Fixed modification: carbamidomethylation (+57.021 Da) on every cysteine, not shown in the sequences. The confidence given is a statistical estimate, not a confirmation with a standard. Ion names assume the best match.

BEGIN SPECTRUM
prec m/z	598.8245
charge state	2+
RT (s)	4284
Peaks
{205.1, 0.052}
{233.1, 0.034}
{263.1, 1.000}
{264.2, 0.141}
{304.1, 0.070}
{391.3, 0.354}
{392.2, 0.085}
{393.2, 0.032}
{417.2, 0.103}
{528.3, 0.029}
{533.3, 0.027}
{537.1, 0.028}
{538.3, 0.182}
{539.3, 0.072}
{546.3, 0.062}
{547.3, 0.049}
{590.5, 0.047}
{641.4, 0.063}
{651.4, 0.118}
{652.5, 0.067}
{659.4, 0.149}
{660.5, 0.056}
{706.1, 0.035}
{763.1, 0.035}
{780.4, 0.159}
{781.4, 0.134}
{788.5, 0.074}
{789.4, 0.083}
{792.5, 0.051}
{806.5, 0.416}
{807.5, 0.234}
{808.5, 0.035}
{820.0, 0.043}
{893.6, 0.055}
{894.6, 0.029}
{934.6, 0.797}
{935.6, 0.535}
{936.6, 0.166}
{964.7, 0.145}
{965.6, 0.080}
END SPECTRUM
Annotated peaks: a2 at 205.1 | b2 at 233.1 | y2 at 263.1 | b3 at 304.1 | y3 at 391.3 | y3 M+1 at 392.2 | b4 at 417.2 | b5-18 at 528.3 | y4 at 538.3 | y4 M+1 at 539.3 | b5 at 546.3 | b6-18 at 641.4 | y5 at 651.4 | b6 at 659.4 | b6 M+1 at 660.5 | y6 at 780.4 | b7-18 at 788.5 | b7-17 at 789.4 | b7 at 806.5 | b7 M+1 at 807.5 | y7 at 893.6 | y7 M+1 at 894.6 | b8 at 934.6 | b8 M+1 at 935.6 | y8 at 964.7 | y8 M+1 at 965.6
Best match: TMALELFKPF - 0.99
Mods: none
Formula: C58H89N11O14S
Theoretical neutral mass: 1195.6311 Da
Mass error: +2.8 ppm
Protein match: DNA-directed RNA polymerase subunit beta' (rpoC, A0A9X5LVD1)
Species: Cutibacterium granulosum
Cleavage: one end was not made by the enzyme

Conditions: This sample is of Cutibacterium granulosum DSM 20700 origin. Digestion enzyme: trypsin. Run on Orbitrap Fusion Lumos, fragmented with CID. Fragment m/z values are accurate only to about 0.5.